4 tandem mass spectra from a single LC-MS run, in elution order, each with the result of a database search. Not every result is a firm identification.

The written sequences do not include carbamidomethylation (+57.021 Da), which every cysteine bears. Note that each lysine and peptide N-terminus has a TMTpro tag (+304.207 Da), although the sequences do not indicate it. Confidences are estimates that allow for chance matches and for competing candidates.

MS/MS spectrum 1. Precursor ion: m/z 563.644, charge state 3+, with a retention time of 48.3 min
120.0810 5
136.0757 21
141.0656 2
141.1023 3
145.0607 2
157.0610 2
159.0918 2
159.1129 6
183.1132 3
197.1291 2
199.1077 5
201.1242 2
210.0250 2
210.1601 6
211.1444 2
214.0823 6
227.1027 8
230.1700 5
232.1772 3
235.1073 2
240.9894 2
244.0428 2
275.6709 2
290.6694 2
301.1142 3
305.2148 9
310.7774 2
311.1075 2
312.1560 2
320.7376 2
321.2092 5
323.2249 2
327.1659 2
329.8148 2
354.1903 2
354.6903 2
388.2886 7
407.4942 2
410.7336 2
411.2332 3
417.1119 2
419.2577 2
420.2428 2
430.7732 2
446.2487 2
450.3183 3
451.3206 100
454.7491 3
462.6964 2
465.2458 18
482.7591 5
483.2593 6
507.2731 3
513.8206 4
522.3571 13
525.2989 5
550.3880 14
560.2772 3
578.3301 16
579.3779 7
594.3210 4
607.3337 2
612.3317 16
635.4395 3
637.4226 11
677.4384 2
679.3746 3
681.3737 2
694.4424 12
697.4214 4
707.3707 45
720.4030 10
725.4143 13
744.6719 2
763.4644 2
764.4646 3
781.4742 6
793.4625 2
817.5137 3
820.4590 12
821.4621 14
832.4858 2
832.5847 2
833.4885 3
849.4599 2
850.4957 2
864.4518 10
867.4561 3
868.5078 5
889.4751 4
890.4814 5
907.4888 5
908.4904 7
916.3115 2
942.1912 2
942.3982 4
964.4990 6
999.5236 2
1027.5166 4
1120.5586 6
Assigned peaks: none
Candidate: no reliable match

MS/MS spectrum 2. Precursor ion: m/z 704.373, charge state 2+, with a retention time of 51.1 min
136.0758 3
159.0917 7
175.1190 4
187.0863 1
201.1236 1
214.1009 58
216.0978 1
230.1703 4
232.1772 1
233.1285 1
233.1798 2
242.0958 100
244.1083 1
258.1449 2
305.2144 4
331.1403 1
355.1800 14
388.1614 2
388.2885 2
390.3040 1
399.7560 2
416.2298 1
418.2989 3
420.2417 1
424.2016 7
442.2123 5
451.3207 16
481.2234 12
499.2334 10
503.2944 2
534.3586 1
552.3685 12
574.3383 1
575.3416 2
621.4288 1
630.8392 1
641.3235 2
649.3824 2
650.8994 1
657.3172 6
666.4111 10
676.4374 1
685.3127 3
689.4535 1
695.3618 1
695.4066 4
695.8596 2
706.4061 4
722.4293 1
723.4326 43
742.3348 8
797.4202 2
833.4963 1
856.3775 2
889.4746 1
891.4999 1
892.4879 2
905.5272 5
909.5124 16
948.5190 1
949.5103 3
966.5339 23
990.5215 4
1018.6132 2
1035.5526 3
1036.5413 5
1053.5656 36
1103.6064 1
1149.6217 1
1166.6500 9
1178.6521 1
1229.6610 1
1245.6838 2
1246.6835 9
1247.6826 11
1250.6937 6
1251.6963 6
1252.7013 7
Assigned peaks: none
Candidate: no reliable match

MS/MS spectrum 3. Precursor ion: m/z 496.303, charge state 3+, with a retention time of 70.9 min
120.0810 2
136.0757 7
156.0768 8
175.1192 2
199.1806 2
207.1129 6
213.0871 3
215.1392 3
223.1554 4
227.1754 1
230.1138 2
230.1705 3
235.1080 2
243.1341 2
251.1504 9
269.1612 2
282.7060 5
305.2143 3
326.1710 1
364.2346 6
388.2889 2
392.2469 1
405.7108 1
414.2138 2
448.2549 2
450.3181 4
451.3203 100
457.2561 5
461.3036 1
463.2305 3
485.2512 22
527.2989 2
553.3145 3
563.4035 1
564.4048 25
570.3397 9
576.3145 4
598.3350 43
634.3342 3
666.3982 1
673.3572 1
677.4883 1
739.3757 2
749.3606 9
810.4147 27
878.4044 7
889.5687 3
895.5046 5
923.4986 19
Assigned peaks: none
Candidate: not identified

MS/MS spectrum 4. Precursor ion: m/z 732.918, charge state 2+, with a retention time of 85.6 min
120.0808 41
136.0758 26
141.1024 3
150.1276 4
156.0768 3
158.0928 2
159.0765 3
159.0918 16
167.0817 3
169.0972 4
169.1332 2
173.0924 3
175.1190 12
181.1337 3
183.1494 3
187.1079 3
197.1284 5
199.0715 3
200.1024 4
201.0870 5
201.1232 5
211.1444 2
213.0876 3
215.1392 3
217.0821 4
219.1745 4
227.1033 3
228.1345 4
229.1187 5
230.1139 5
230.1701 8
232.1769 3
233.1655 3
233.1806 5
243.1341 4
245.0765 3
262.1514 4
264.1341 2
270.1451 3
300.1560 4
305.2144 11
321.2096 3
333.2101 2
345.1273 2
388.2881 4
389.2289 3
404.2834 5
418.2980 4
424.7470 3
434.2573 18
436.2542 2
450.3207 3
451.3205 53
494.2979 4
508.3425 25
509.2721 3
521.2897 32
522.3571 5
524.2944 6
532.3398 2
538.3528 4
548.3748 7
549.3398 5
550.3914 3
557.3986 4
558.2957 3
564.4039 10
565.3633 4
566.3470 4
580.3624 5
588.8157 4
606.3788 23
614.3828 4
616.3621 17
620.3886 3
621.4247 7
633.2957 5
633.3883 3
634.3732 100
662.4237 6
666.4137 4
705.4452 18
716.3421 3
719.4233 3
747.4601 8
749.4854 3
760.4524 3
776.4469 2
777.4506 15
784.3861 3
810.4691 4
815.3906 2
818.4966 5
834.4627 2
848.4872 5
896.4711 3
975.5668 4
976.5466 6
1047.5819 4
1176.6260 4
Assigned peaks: none
Candidate: unassigned

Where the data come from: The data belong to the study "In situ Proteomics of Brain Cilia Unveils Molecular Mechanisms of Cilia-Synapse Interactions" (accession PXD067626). organism=Mus musculus. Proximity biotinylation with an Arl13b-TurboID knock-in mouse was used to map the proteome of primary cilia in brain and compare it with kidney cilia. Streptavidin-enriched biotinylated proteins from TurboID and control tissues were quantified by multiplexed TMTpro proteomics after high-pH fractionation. Recorded for this sample: extract: streptavidin-enriched biotinylated proteins; fraction: fraction 6. The protease used was trypsin. MS2 fragmentation method: HCD.